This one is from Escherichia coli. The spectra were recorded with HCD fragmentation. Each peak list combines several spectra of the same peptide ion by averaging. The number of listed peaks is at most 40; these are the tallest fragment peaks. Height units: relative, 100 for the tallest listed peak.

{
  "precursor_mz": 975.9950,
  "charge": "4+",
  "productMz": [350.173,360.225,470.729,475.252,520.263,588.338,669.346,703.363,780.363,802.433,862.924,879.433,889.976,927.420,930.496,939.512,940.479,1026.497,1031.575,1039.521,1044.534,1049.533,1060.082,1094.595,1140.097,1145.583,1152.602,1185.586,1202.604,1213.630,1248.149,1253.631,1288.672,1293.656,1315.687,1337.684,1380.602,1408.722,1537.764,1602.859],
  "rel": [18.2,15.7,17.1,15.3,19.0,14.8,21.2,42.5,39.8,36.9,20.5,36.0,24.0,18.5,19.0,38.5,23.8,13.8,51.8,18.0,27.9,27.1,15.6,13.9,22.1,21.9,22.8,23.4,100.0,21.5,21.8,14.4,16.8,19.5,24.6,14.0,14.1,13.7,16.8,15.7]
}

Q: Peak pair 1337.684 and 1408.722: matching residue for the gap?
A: The gap amounts to 71.038; the matching residue is alanine (A) at residue mass 71.037.

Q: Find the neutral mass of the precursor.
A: First m/z − 1.00728, then × 4: 3899.951 Da.

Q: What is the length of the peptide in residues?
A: A total of 36 residues.

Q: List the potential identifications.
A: SRTHLTEDVINAAEKLVAIGC[+57.0215]FC[+57.0215]IGTNQVDLDAAAK (confidence 99%)

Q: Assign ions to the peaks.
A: 360.225 y4; 470.729 b8²⁺; 475.252 y5; 520.263 b9²⁺; 588.338 y6; 669.346 b12²⁺; 703.363 y7; 802.433 y8; 889.976 b16²⁺; 930.496 y9; 939.512 b17²⁺; 1031.575 b19²⁺; 1039.521 b9; 1044.534 y10; 1060.082 b20²⁺; 1140.097 b21²⁺; 1145.583 y11; 1152.602 b10; 1185.586 y12-NH3; 1202.604 y12; 1213.630 b22²⁺; 1293.656 b23²⁺; 1315.687 y13; 1337.684 b12; 1408.722 b13; 1537.764 b14

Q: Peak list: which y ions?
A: y4, y5, y6, y7, y8, y9, y10, y11, y12 and y13.

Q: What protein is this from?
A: D-3-phosphoglycerate dehydrogenase (serA, P0A9T0), residues 61 to 96.